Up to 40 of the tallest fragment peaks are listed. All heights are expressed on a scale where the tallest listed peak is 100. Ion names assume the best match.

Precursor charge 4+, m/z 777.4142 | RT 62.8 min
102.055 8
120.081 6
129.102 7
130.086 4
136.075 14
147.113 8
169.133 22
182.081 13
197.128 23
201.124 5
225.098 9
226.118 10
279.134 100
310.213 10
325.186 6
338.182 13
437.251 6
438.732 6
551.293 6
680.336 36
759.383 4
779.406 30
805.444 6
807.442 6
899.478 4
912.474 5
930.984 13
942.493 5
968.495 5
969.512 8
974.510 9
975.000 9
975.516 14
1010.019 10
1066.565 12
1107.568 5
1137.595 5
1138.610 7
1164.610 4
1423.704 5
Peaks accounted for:
  147.113 y1
  1107.568 y9
  930.984 y16^2
  1010.019 y18^2
  1066.565 y19^2
  225.098 b2
  338.182 b3
  437.251 b4
  551.293 b5
  680.336 b6
  779.406 b7
  438.732 b8^2
  129.102 y1-H2O
  130.086 y1-NH3
  942.493 b18-NH3^2
  169.133 VP-CO internal
  197.128 VP internal
  201.124 LS internal
  310.213 PVL internal
  102.055 immonium E
Potential peptides:
- SHLVNEVPVLASPDLLSEVSEM[Oxidation]KQDLIK (90%)
Theoretical neutral mass: 3105.6268 Da | Precursor error: +0.3 ppm | Intensity explained: 50% | Cleavages seen: 12 of 27 | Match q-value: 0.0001 | Species: Mus musculus | Measured neutral mass: 3105.628 Da | Stretches of unproven order: S1-H2, A11-S12, P13-V19, S20-I27

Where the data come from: The analysed material came from Mus musculus. Sample conditions: material: brain lysate; extract: RNA pulldown eluate (biotin elution). The digestion used trypsin. Instrument | Q Exactive HF.